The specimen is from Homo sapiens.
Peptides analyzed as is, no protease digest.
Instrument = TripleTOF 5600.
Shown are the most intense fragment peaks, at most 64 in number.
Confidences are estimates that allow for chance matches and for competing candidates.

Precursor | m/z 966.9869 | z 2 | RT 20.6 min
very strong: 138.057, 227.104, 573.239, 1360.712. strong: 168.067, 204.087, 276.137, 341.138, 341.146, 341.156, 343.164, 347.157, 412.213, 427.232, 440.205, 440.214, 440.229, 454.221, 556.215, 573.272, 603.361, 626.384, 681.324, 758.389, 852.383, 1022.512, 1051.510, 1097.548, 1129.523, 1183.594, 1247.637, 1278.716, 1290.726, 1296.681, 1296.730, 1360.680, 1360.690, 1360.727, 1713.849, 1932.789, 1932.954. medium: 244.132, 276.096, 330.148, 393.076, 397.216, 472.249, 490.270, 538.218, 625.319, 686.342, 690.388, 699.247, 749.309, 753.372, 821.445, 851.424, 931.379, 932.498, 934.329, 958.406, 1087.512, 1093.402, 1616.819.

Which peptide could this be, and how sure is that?
M(ox)KTILSNQTVDIPENVD - firm, 99%

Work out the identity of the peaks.
* 276.137 = b2+
* 347.157 = y3+
* 490.270 = b4+
* 556.215 = y5-NH3+
* 603.361 = b5+
* 686.342 = y6+
* 690.388 = b6+
* 932.498 = b8+
* 1129.523 = y10+
* 1247.637 = b11+
* 1360.712 = b12+
* 1932.954 = precursor+

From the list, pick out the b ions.
b2, b4, b5, b6, b8, b11 and b12.

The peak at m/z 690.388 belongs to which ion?
m/z 690.388 corresponds to b6+, i.e. the first 6 residues (MKTILS), charge 1+.

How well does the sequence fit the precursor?
The calculated m/z equals 966.9828; accordingly, the error equals +4.3 ppm.

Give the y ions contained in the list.
y3, y6 and y10.